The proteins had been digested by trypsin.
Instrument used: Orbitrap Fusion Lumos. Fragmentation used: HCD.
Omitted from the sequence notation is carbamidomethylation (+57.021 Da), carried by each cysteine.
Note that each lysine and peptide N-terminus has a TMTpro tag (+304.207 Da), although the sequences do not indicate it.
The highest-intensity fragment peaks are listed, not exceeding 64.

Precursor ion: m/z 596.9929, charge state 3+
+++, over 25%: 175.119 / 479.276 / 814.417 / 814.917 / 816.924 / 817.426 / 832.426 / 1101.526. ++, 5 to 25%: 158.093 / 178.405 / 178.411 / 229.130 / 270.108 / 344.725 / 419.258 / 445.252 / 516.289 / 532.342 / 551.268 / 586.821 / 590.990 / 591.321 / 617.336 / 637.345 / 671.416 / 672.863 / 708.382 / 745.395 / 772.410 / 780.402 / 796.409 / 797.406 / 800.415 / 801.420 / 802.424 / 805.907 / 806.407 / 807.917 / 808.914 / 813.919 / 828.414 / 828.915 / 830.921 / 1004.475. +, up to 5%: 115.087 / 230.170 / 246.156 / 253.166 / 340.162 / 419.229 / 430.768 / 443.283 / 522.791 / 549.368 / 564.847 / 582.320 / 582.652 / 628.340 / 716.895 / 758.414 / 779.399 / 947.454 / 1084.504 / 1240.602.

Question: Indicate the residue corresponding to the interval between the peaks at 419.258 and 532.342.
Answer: The interval measures 113.084 and matches leucine or isoleucine (L/I), residue mass 113.084.

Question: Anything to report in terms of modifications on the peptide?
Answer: None.

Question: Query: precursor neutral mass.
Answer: Subtract 1.00728 from the m/z and multiply the result by 3: 1787.957 Da.

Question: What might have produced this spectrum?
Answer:
1. NLRPGDSQTAAQAR - 0.99

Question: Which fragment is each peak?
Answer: 158.093 (y1-NH3) | 175.119 (y1) | 229.130 (y2-NH3) | 246.156 (y2) | 270.108 (int PGD) | 344.725 (b3++) | 419.258 (b1) | 445.252 (y4) | 479.276 (b6++) | 516.289 (y5) | 522.791 (b7++) | 532.342 (b2) | 551.268 (y11++) | 586.821 (b8++) | 590.990 (parent-H2O+++) | 591.321 (parent-NH3+++) | 617.336 (y6) | 628.340 (b9-H2O++) | 637.345 (b9++) | 671.416 (b3-NH3) | 672.863 (b10++) | 708.382 (b11++) | 745.395 (y7) | 772.410 (b12++) | 814.417 (y8-H2O) | 832.426 (y8) | 947.454 (y9) | 1004.475 (y10) | 1084.504 (y11-NH3) | 1101.526 (y11) | 1240.602 (y12-NH3)

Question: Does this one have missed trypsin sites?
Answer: Zero.

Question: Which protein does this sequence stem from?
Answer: Immunity-related GTPase family Q protein (IRGQ, Q8WZA9), residues 115 to 128.

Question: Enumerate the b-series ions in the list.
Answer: b1, b2, b3, b6, b7, b8, b9, b10, b11 and b12.